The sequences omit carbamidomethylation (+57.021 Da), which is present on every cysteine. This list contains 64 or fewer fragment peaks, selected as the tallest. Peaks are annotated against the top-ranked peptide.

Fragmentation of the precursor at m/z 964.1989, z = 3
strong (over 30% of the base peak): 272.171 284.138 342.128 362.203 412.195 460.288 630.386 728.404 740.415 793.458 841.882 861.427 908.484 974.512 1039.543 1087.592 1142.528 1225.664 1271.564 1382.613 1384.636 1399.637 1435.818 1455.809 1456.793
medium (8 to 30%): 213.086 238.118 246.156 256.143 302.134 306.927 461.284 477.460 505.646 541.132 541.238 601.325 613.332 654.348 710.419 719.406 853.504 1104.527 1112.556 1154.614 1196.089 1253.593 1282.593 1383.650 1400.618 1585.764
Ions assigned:
362.203	y4
861.427	y9
974.512	y10 +L
1087.592	y11 +L
1455.809	y15
728.404	y15 2+
740.415	b7
853.504	b8 +I
1154.614	b11 +SVD
1225.664	b12 +A
1435.818	b14 +PL
719.406	y15-H2O 2+
302.134	int SVD
Interpretation: LPDLTTVISVDAPLPGTLLLDDVVAAGSK (prob. 90%)
Molecular formula: C130H220N30O43
Calculated mass: 2889.5951 Da
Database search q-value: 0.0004

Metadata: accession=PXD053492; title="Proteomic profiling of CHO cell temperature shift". Sampled organism(s): Cricetulus griseus. Sample details: strain: CHO-K1 (monoclonal antibody producing); material: cells; medium: SFM-II; treatment: temperature shift to 31 °C. Digestion: trypsin. Spectra were acquired by HCD fragmentation; the instrument was Orbitrap Eclipse.